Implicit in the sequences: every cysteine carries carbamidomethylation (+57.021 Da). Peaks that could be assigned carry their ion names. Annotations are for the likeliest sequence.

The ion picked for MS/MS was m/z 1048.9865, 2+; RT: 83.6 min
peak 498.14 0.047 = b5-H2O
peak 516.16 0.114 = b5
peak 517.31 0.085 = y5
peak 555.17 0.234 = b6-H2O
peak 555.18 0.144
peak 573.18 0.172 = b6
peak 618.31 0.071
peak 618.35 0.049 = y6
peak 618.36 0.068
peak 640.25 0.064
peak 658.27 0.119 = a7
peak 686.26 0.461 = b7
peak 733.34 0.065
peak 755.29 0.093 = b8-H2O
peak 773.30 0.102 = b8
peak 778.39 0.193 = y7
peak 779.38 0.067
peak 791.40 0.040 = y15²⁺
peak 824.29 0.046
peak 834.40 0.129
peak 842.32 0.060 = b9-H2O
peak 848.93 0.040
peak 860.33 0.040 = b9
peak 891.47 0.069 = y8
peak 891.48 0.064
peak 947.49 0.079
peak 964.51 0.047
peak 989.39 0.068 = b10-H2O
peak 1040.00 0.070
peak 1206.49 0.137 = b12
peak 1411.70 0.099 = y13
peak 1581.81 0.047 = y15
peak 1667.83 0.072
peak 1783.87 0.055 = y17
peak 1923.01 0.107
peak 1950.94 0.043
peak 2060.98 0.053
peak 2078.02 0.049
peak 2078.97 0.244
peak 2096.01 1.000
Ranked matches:
1. [Gln->pyro-Glu]-QSDDSGISSFQALCTSLAAR (confident)
Mods: cyclisation to pyroglutamate on the N-terminus
Elemental formula: C86H137N25O34S
Error: +5.0 ppm
Share of listed intensity explained: 48%
Bond coverage: 10 of 19
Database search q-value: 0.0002

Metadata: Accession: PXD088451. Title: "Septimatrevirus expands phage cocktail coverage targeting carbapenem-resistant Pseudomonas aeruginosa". Protein digestion was performed with trypsin. The measurements were made on timsTOF HT.